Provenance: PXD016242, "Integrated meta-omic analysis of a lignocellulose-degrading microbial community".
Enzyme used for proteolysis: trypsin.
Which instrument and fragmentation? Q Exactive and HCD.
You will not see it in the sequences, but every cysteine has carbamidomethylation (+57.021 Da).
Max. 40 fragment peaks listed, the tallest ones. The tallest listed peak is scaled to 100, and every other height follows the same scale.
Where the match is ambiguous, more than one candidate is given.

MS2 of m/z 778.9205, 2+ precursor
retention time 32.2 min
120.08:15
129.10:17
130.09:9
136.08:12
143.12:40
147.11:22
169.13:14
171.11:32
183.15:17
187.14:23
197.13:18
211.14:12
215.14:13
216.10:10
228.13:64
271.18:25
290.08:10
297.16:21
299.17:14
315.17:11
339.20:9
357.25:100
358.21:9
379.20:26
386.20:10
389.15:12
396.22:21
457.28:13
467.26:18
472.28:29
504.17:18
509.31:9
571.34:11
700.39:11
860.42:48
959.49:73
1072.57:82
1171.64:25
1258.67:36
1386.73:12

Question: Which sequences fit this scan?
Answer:
- GLGASVIVCEVDPIK (99%)

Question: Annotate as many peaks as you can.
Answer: 357.25 y3, 1072.57 y9, 959.49 y8, 228.13 b3, 860.42 y7, 143.12 a2, 1258.67 y11, 171.11 b2, 472.28 y4, 271.18 a4, 1171.64 y10, 147.11 y1, 467.26 b6-H2O, 504.17 int. CEVD, 129.10 y1-H2O, 183.15 int. PI-CO, 299.17 b4, 389.15 int. VCE, 211.14 int. PI, 1386.73 y13, 315.17 int. GASV, 571.34 y5, 700.39 y6, 386.20 b5, 216.10 int. GAS, 290.08 int. CE, 358.21 a5, 130.09 y1-NH3

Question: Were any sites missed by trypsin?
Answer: No missed sites.

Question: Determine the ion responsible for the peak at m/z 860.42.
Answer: The ion at m/z 860.42 is y7, corresponding to the last 7 residues (CEVDPIK), charge 1+.